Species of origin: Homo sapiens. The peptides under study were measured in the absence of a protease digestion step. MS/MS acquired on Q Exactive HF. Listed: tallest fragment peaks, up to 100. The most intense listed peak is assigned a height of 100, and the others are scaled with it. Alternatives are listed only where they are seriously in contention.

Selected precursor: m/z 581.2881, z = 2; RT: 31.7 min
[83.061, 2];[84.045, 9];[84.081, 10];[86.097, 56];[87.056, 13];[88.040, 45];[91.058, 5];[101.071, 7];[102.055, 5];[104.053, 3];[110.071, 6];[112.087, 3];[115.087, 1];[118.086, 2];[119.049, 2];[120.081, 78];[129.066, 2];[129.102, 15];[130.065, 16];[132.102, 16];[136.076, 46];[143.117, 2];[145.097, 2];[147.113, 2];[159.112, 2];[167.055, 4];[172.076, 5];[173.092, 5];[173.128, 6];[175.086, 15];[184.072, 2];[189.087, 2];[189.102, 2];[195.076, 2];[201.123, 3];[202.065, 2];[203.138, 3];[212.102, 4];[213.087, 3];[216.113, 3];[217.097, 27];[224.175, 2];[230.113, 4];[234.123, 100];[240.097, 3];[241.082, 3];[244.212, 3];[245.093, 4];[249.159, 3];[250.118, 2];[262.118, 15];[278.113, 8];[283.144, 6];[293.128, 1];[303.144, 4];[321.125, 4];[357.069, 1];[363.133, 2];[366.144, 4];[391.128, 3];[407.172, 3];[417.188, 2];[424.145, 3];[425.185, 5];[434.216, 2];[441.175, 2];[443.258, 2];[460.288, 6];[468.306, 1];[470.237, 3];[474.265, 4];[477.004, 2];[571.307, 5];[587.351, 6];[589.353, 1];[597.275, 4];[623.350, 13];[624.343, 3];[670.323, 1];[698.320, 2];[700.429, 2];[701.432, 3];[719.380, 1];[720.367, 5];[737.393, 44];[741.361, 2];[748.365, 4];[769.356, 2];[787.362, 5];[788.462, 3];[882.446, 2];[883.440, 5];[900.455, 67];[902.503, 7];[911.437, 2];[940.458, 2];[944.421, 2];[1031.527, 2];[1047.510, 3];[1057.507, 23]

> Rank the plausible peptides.
NFYNYRTAL
Estimated confidence: confident

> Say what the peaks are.
86.097 immonium L/I | 87.056 a1 | 112.087 immonium R-NH3 | 120.081 immonium F | 132.102 y1 | 136.076 immonium Y | 145.097 internal TA-CO | 173.092 internal TA | 203.138 y2 | 234.123 a2 | 245.093 b2-NH3 | 250.118 internal YN-CO | 262.118 b2 | 278.113 internal YN | 407.172 b3-H2O | 425.185 b3 | 434.216 internal NYR | 441.175 internal YNY | 443.258 y4-NH3 | 460.288 y4 | 597.275 internal YNYR | 623.350 y5 | 719.380 y6-H2O | 720.367 y6-NH3 | 737.393 y6 | 882.446 y7-H2O | 900.455 y7

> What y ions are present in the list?
y1, y2, y4, y5, y6 and y7.

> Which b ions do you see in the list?
b2 and b3.

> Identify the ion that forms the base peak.
m/z 234.123 is a2: the first 2 residues (NF), charge 1+, minus CO.